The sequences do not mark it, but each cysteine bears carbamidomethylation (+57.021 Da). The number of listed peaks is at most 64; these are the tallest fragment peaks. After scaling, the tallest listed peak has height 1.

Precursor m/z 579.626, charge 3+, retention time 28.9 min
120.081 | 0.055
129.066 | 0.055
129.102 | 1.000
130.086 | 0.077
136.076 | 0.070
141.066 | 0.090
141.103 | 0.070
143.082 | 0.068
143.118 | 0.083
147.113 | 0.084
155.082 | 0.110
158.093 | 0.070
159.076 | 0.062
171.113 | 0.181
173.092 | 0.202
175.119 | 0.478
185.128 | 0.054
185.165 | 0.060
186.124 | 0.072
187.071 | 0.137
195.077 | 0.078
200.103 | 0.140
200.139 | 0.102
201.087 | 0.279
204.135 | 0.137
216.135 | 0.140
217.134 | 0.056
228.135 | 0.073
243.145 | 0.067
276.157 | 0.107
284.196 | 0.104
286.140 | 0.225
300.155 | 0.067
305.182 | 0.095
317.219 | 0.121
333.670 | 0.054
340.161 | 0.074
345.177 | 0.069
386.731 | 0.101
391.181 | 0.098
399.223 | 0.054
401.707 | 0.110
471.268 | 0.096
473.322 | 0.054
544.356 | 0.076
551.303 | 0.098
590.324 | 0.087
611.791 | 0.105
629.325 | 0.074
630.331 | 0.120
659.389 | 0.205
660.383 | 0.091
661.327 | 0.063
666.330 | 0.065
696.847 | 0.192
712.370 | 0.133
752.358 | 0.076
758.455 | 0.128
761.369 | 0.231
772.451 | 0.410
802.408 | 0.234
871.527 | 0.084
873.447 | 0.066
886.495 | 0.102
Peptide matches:
* SKEAVVNLDDDYGRR, near certain
Elemental formula: C72H117N23O27; Share of listed intensity explained: 27%; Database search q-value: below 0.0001; Residues whose order the peaks leave open: S1-K2, V6-D9, Y12-R14
Fragment assignments: 175.119 -> y1, 551.303 -> y4, 276.157 -> y4^2+, 666.330 -> y5, 333.670 -> y5^2+, 391.181 -> y6^2+, 611.791 -> y10^2+, 661.327 -> y11^2+, 696.847 -> y12^2+, 761.369 -> y13^2+, 216.135 -> b2, 345.177 -> b3, 173.092 -> b3^2+, 158.093 -> y1-17, 752.358 -> y13-18^2+, 300.155 -> internal EAV, 399.223 -> internal EAVV, 136.076 -> Y immonium

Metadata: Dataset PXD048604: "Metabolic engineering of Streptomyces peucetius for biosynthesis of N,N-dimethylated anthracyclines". Taxon: Streptomyces peucetius subsp. caesius. The proteins were cleaved with trypsin. Spectra were acquired by HCD fragmentation; the instrument was Q Exactive HF.